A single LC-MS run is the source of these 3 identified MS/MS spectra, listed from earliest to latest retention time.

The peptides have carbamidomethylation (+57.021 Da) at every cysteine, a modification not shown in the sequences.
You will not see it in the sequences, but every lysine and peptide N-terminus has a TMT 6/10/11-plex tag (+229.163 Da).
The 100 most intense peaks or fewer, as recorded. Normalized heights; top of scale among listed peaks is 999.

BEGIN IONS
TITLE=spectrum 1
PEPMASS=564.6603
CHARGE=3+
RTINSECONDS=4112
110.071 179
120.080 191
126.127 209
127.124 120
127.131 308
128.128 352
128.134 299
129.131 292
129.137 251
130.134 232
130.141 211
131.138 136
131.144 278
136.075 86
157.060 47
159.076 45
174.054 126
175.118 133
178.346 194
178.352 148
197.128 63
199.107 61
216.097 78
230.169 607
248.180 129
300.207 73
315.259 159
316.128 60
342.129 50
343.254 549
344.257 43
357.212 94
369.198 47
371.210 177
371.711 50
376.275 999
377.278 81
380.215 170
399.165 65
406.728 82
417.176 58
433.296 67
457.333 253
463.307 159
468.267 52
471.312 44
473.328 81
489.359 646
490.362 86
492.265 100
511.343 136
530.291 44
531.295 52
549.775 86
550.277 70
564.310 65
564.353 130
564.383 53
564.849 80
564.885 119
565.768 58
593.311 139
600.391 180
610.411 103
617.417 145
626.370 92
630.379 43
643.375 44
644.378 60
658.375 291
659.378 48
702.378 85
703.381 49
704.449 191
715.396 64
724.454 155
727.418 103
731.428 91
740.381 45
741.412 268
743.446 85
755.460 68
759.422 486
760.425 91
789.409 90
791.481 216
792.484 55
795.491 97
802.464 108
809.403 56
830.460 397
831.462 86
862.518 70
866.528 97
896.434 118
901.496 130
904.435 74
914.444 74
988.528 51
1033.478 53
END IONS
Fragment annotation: [(126.127, "reporter"), (127.124, "reporter"), (127.131, "reporter"), (128.128, "reporter"), (128.134, "reporter"), (129.131, "reporter"), (129.137, "reporter"), (130.134, "reporter"), (130.141, "reporter"), (131.138, "reporter"), (131.144, "reporter"), (159.076, "internal-AS"), (216.097, "internal-SQ"), (230.169, "tag ion"), (315.259, "a1"), (316.128, "internal-PW(diox)"), (343.254, "b1"), (344.257, "b1 iso1"), (376.275, "y1"), (377.278, "y1 iso1"), (399.165, "internal-PW(diox)T-H2O"), (417.176, "internal-PW(diox)T"), (489.359, "y2"), (490.362, "y2 iso1"), (600.391, "y3-NH3"), (617.417, "y3"), (630.379, "a3"), (658.375, "b3"), (659.378, "b3 iso1"), (704.449, "y4"), (731.428, "a4"), (741.412, "b4-H2O"), (759.422, "b4"), (760.425, "b4 iso1"), (791.481, "y5"), (792.484, "y5 iso1"), (802.464, "a5"), (830.460, "b5"), (831.462, "b5 iso1"), (862.518, "y6"), (901.496, "b6"), (988.528, "b7")]
Interpretation: IPW(diox)TAASSQLK
Est. probability: 0.90
Also possible: none in contention
Elemental formula: C71[13C]8H128N16[15N]2O22 | Theoretical neutral mass: 1690.9660 Da | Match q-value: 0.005 | Protein's organism: Homo sapiens

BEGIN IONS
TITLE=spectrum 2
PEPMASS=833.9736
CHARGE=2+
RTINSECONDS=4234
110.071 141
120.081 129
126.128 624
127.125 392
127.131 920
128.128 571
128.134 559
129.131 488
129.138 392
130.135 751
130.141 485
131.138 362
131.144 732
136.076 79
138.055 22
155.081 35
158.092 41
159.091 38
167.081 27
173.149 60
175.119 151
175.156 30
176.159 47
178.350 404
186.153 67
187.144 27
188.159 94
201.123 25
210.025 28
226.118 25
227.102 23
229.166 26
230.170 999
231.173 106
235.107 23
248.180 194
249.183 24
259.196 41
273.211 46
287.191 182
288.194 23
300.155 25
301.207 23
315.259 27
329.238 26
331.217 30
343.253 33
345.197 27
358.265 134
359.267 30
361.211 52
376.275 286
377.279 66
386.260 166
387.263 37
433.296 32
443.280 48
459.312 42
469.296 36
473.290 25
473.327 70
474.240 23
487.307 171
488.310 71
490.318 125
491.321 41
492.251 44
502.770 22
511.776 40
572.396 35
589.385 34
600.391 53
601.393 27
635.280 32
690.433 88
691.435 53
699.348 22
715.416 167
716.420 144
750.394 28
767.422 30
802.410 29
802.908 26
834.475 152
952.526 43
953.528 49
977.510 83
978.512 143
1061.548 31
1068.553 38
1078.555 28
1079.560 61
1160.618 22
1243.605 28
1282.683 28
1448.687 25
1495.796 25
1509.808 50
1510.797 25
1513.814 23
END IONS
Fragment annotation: [(120.081, "imm. F"), (126.128, "reporter"), (127.125, "reporter"), (127.131, "reporter"), (128.128, "reporter"), (128.134, "reporter"), (129.131, "reporter"), (129.138, "reporter"), (130.135, "reporter"), (130.141, "reporter"), (131.138, "reporter"), (131.144, "reporter"), (230.170, "tag ion"), (231.173, "tag ion iso1"), (259.196, "a1"), (287.191, "b1"), (288.194, "b1 iso1"), (358.265, "a2"), (359.267, "a2 iso1"), (376.275, "y1"), (377.279, "y1 iso1"), (386.260, "b2"), (387.263, "b2 iso1"), (459.312, "a3"), (469.296, "b3-H2O"), (473.290, "y2-NH3"), (487.307, "b3"), (488.310, "b3 iso1"), (490.318, "y2"), (491.321, "y2 iso1"), (572.396, "a4"), (589.385, "y3"), (600.391, "b4"), (601.393, "b4 iso1"), (690.433, "y4"), (691.435, "y4 iso1"), (715.416, "b5"), (716.420, "b5 iso1"), (952.526, "y6"), (953.528, "y6 iso1"), (977.510, "b7"), (1078.555, "b8")]
Interpretation: GVTIDFDTVNK
Est. probability: 0.99
Also possible: none in contention
Elemental formula: C69[13C]8H125N15[15N]2O23 | Theoretical neutral mass: 1665.9343 Da | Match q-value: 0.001 | Protein's organism: Homo sapiens | Specificity: one end was not made by the enzyme

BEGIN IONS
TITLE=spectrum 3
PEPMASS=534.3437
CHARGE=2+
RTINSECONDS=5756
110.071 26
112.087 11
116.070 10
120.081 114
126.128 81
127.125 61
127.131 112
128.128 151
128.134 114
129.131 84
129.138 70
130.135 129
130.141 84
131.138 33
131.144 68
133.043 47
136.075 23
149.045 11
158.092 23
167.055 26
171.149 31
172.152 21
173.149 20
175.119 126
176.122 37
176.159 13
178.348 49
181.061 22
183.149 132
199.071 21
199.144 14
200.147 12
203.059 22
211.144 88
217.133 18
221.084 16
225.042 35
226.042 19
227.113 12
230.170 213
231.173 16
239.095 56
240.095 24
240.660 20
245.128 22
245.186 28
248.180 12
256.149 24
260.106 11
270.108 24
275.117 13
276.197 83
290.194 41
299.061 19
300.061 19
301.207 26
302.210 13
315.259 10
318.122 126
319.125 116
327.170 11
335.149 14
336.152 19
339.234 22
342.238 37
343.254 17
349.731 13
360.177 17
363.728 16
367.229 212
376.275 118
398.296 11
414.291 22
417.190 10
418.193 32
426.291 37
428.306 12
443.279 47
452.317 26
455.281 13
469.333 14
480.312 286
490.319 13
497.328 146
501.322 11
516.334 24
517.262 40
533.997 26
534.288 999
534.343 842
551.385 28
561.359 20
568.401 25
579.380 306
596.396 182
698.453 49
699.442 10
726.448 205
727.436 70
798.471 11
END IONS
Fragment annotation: [(110.071, "imm. H"), (120.081, "imm. F"), (126.128, "reporter"), (127.125, "reporter"), (127.131, "reporter"), (128.128, "reporter"), (128.134, "reporter"), (129.131, "reporter"), (129.138, "reporter"), (130.135, "reporter"), (130.141, "reporter"), (131.138, "reporter"), (131.144, "reporter"), (230.170, "tag ion"), (231.173, "tag ion iso1"), (245.186, "y2"), (339.234, "a1"), (342.238, "y3"), (363.728, "b4++"), (367.229, "b1"), (452.317, "a2"), (480.312, "b2"), (534.343, "p++"), (551.385, "a3"), (579.380, "b3"), (698.453, "a4"), (726.448, "b4")]
Interpretation: HLVFPLL
Est. probability: 0.85
Also possible: none in contention
Elemental formula: C51[13C]4H87N10[15N]O10 | Theoretical neutral mass: 1066.6742 Da | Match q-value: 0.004 | Protein's organism: Homo sapiens | Specificity: one end was not made by the enzyme

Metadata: The study covers Homo sapiens and Mus musculus. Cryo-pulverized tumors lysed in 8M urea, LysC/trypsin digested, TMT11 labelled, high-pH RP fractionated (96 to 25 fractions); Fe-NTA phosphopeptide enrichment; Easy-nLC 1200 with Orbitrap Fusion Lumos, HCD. Sample details: material: patient-derived xenograft tumor; clinical group: ER-positive breast cancer; fraction: 04. Protein digestion was performed with trypsin. Acquired with HCD fragmentation.